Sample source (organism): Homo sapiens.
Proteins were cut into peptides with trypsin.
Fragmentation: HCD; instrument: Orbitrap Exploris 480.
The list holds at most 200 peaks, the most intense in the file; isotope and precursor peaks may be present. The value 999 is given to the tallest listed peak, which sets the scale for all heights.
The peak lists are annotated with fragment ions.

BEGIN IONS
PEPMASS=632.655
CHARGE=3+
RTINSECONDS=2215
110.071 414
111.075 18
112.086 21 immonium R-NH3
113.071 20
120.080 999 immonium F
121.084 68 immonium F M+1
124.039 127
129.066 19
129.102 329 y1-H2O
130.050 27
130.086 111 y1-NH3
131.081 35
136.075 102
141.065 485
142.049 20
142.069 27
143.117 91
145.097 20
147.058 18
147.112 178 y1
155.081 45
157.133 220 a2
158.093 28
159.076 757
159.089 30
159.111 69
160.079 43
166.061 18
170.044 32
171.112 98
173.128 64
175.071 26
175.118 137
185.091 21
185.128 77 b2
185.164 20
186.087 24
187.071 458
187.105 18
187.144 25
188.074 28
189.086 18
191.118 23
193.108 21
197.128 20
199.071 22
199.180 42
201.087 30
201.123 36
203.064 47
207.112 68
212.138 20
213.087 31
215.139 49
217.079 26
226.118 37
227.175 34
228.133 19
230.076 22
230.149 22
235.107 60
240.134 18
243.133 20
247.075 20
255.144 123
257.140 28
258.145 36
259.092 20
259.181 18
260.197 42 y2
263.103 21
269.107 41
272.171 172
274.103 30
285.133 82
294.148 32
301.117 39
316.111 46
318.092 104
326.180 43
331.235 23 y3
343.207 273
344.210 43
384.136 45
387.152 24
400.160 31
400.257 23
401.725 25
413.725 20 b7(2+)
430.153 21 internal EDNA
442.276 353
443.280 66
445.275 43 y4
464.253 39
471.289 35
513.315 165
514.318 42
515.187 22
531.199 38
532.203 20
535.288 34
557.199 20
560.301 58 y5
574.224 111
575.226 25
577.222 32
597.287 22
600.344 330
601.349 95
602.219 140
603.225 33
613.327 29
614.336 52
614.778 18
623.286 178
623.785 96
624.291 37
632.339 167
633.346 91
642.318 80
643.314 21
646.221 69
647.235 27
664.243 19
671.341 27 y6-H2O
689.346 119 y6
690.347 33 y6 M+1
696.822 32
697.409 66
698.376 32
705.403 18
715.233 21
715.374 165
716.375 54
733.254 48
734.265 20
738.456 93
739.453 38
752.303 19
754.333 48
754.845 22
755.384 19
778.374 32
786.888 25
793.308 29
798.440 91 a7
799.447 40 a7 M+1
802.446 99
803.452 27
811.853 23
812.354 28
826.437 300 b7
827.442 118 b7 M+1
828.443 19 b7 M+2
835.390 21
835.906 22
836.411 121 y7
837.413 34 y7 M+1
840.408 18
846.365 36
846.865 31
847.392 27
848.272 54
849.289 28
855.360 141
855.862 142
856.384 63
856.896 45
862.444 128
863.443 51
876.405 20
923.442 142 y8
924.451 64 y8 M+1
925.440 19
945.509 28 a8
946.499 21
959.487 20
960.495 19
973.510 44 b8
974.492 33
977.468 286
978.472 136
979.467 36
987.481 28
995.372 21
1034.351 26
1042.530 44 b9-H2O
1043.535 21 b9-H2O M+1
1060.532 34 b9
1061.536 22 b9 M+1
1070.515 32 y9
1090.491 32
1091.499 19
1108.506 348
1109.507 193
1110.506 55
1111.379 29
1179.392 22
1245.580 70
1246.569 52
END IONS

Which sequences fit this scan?
AIIRENEFSFEDNAIK - 0.99
Probable second peptide in the scan: GESDDFHMDFDSAVAPR (3+), giving y1 = 175.118; b2 = 187.071; y2 = 272.171; b3 = 274.103; y3 = 343.207; y4 = 442.276; y5 = 513.315; y6 = 600.344; y7 = 715.374; y8 = 862.444; y9 = 977.468; b9 = 1034.351; y10 = 1108.506